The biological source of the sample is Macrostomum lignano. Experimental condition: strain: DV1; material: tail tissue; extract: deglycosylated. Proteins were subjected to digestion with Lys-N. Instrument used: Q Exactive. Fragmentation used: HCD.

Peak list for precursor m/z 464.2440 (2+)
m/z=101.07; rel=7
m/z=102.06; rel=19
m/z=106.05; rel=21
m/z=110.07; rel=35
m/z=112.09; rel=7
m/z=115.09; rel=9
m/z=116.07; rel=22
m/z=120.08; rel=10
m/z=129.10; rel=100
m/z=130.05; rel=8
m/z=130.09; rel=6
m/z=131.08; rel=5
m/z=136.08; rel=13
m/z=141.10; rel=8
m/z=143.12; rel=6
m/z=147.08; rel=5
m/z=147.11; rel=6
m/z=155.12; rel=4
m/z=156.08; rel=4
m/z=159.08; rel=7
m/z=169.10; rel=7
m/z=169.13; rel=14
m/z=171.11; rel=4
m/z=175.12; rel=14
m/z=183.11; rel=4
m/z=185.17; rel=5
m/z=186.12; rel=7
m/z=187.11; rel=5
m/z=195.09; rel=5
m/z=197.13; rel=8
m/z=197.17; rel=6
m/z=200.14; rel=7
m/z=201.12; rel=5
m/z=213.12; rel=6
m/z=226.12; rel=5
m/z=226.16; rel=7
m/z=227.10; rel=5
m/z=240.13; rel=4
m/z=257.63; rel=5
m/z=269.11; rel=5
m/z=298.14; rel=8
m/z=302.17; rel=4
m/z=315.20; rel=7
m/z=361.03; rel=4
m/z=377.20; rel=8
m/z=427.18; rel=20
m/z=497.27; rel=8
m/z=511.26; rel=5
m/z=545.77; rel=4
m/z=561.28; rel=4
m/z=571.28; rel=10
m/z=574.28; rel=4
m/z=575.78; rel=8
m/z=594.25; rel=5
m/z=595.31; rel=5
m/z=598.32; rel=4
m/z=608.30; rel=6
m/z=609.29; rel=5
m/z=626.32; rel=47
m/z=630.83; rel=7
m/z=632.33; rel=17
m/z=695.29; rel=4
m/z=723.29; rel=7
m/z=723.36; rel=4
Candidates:
  KAPAEEPVS (confidence 0.99)
Modified residues: none | Formula: C40H66N10O15 | Mass error: +2.7 ppm | Intensity explained: 22% | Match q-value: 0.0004 | Observed mass: 926.473 Da | Order not fixed by the main ion series: K1-A2, P3-E5
Explained peaks: {"y1": 106.05, "y3": 302.17, "b2": 200.14, "b5": 497.27, "b6": 626.32, "b7": 723.36, "y2-H2O": 187.11, "b2-NH3": 183.11, "b5-H2O^2": 240.13, "b6-H2O": 608.30, "b6-NH3": 609.29, "a6": 598.32, "E immonium": 102.06}